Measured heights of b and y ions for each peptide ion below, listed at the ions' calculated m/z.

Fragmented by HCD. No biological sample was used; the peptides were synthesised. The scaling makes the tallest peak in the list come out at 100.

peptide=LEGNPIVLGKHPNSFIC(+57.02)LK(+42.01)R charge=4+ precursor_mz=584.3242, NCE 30
175.119	6	y1
243.134	25	b2
300.155	2	b3
309.673	5	y4 2+
345.224	5	y2
366.215	2	y5 2+
414.198	22	b4
458.309	12	y3
483.266	6	y7 2+
486.268	1	b14 3+
511.251	16	b5
588.813	20	y9 2+
618.339	42	y4
624.335	11	b6
641.033	44	y16 3+
657.343	19	y10 2+
679.047	4	y17 3+
698.054	24	y18 3+
721.390	4	y11 2+
723.404	9	b7
728.899	4	b14 2+
731.423	18	y5
741.069	22	y19 3+
749.901	44	y12 2+
802.433	5	b15 2+
806.443	61	y13 2+
855.977	100	y14 2+
878.492	4	y6
912.519	9	y15 2+
961.046	29	y16 2+
965.524	10	y7
1079.567	3	y8
1176.619	33	y9
1313.678	4	y10

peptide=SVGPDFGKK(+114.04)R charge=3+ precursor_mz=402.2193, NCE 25
187.108	7	b2
375.224	5	y5 2+
417.257	1	y2
432.738	2	y6 2+
481.264	9	y7 2+
509.775	100	y8 2+
545.352	1	y3
559.309	4	y9 2+
602.373	5	y4
749.442	4	y5
864.469	3	y6

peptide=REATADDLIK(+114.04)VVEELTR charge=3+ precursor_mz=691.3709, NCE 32
175.119	7	y1
276.167	7	y2
357.188	2	b3
380.167	3	b7 2+
389.251	10	y3
436.709	4	b8 2+
458.236	3	b4
493.251	2	b9 2+
518.293	18	y4
529.273	5	b5
544.309	26	y8 2+
600.851	11	y9 2+
614.320	8	b10 2+
644.300	14	b6
647.336	48	y5
657.393	2	y10 2+
663.854	3	b11 2+
713.388	2	b12 2+
746.404	97	y6
759.327	84	b7
842.431	1	b14 2+
845.473	100	y7
872.411	84	b8
958.502	10	y16 2+
985.495	80	b9
1087.611	50	y8
1200.695	6	y9
1227.633	3	b10

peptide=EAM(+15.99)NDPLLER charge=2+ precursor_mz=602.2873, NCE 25
175.119	14	y1
201.087	3	b2
304.162	33	y2
314.195	2	y5 2+
348.122	5	b3
417.246	28	y3
502.247	24	y8 2+
530.330	6	y4
537.766	6	y9 2+
577.192	4	b5
627.382	100	y5
742.409	18	y6
856.452	29	y7
900.413	1	b8
1003.488	4	y8

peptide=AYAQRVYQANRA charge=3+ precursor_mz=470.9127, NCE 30
235.108	7	b2
360.199	1	y3
431.236	5	y4
489.267	3	y8 2+
553.297	21	y9 2+
559.295	5	y5
588.815	100	y10 2+
590.305	1	b5
670.347	16	y11 2+
689.373	1	b6
722.358	3	y6

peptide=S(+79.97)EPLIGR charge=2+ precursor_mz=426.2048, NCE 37
175.119	22	y1
232.140	23	y2
278.184	37	y5 2+
345.224	69	y3
458.309	93	y4
555.361	100	y5
684.404	2	y6

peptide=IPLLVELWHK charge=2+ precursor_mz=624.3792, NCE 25
147.113	4	y1
211.144	16	b2
284.172	5	y2
324.228	17	b3
437.312	9	b4
462.769	2	y7 2+
470.251	4	y3
519.311	7	y8 2+
536.381	4	b5
551.326	5	b9 2+
567.837	100	y9 2+
583.335	4	y4
665.423	4	b6
712.378	13	y5
778.507	2	b7
811.446	20	y6
924.530	16	y7
964.587	2	b8
1037.614	18	y8
1101.646	4	b9
1134.667	5	y9

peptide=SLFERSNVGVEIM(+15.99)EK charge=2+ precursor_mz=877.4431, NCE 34
147.113	28	y1
201.123	10	b2
276.155	24	y2
423.191	36	y3
495.754	4	b9 2+
536.275	18	y4
545.288	10	b10 2+
609.809	14	b11 2+
665.317	12	y5
777.385	6	y13 2+
821.407	6	y7
834.410	16	b7
933.479	24	b8
990.500	26	b9
1089.569	36	b10
1218.611	100	b11
1331.695	30	b12

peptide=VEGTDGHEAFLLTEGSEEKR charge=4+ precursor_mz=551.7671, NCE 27
175.119	3	y1
229.118	27	b2
303.214	5	y2
353.180	5	y6 2+
417.701	5	y7 2+
432.257	2	y3
468.225	9	y8 2+
524.767	5	y9 2+
561.299	3	y4
568.285	4	y15 3+
578.767	1	b11 2+
581.309	2	y10 2+
606.627	4	y16 3+
640.310	4	y17 3+
648.331	6	y5
654.843	2	y11 2+
659.317	100	y18 3+
677.316	1	b19 3+
702.331	37	y19 3+
705.353	19	y6
754.883	5	y13 2+
823.413	2	y14 2+
834.395	11	y7
851.923	2	y15 2+
909.437	3	y16 2+
935.443	13	y8
1043.443	2	b10
1048.527	2	y9

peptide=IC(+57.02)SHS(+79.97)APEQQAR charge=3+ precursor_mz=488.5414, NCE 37
175.119	57	y1
246.156	18	y2
364.688	21	y6 2+
374.215	37	y3
498.213	12	b4
502.273	73	y4
552.235	10	y9 2+
631.316	52	y5
728.369	100	y6
799.406	33	y7

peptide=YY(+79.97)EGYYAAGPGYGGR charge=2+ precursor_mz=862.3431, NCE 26
175.119	3	y1
232.140	3	y2
289.162	21	y3
407.100	58	b2
452.225	5	y4
509.247	3	y5
536.143	33	b3
593.164	28	b4
606.299	37	y6
663.321	100	y7
734.358	75	y8
756.228	23	b5
805.395	84	y9
919.291	11	b6
968.458	85	y10
990.328	11	b7
1061.365	12	b8
1118.387	6	b9
1131.522	15	y11
1188.543	43	y12
1317.586	38	y13
1435.524	3	b12
1560.615	3	y14

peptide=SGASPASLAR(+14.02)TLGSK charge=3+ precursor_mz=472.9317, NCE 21
145.061	14	b2
216.098	13	b3
303.130	11	b4
473.788	1	y9 2+
509.306	4	y10 2+
557.833	100	y11 2+
601.349	63	y12 2+
636.867	44	y13 2+
665.378	21	y14 2+

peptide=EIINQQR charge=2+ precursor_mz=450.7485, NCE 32
175.119	60	y1
243.134	16	b2
303.178	10	y2
431.236	23	y3
545.279	100	y4
658.363	88	y5

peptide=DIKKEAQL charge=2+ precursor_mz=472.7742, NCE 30
132.102	16	y1
229.118	26	b2
260.160	8	y2
358.719	30	y6 2+
407.227	14	b7 2+
415.261	100	y7 2+
588.335	21	y5
614.351	6	b5
685.388	9	b6
716.430	54	y6
813.446	8	b7